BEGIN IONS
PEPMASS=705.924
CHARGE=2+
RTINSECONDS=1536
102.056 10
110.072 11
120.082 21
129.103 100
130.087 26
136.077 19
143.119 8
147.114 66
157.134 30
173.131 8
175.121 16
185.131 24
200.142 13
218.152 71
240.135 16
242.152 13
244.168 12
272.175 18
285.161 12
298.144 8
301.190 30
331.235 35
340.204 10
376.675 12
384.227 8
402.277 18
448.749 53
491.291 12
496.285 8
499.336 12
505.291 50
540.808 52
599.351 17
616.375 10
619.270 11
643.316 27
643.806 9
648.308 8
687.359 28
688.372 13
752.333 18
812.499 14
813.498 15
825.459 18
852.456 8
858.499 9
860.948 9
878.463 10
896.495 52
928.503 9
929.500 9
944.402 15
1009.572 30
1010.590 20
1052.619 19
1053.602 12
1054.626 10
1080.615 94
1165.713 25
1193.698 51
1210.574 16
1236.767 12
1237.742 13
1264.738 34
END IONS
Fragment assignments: y1 147.11, y2 218.15, y3 331.24, y4 402.28, y8 812.50, y10 1054.63, b5 599.35, b7 825.46, b8 896.50, b8^2 448.75, b9 1009.57, b9^2 505.29, b10 1080.62, b10^2 540.81, b11 1193.70, b12 1264.74, y1-H2O 129.10, y1-NH3 130.09, y2-H2O 200.14, b3-NH3 340.20, b8-H2O 878.46, b9-H2O^2 496.29, a2 173.13, a10 1052.62, int. AL-CO 157.13, int. AL 185.13, int. PEA 298.14, E immonium 102.06
Potential peptides:
#1 SLRLEPEALALAK | 99%
Theoretical neutral mass: 1409.8242 Da
Bonds covered: 8 of 12
Residues the ladder does not order: S1-R3, L4-E5, P6-E7

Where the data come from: Source species: Acididesulfobacillus acetoxydans. The sample: strain: DSM 29876; material: cells; medium: anoxic basal medium with glycerol and yeast extract; time: mid-exponential phase; treatment: sulfate as electron acceptor (20 mM sulfate). Protein cleavage by trypsin. Peptides were fragmented with HCD and the spectra were recorded on Orbitrap Exploris 480.